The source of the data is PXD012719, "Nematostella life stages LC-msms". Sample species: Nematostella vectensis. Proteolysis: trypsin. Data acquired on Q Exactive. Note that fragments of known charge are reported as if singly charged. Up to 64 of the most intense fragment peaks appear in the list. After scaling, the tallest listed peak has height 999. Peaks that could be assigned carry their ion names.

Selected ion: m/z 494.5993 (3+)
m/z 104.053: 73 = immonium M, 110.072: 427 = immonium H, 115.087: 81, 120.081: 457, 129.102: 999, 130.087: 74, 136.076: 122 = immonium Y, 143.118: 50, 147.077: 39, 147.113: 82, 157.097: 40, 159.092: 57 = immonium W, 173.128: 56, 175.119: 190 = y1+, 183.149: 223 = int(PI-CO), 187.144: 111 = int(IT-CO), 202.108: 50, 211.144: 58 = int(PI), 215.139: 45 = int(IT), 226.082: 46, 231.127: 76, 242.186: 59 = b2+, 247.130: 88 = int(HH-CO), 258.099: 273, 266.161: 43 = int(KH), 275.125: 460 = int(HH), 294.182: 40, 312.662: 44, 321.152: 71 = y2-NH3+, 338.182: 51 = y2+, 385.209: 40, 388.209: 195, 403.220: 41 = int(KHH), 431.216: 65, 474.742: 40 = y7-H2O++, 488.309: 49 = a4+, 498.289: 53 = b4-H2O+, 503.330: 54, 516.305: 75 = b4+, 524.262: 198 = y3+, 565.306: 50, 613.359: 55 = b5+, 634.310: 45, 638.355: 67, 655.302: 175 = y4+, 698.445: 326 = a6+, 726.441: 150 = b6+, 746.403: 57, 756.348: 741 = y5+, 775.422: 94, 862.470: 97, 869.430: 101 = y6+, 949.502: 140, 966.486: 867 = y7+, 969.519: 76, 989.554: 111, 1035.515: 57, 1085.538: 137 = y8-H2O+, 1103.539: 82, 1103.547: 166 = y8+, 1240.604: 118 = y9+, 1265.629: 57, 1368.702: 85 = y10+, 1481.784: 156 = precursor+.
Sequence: LKHHPITMWYR
Reliability: 99%
Modified residues: none
Molecular formula: C70H104N20O14S
Mass error: -0.1 ppm
Cleavages seen: 10 of 10
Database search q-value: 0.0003
From protein: NADH:ubiquinone oxidoreductase-like 20kDa subunit domain-containing protein (NEMVEDRAFT_v1g220626, A7T0V9)
Position in protein: 122-132
Protein's organism: Nematostella vectensis
Stretches of unproven order: none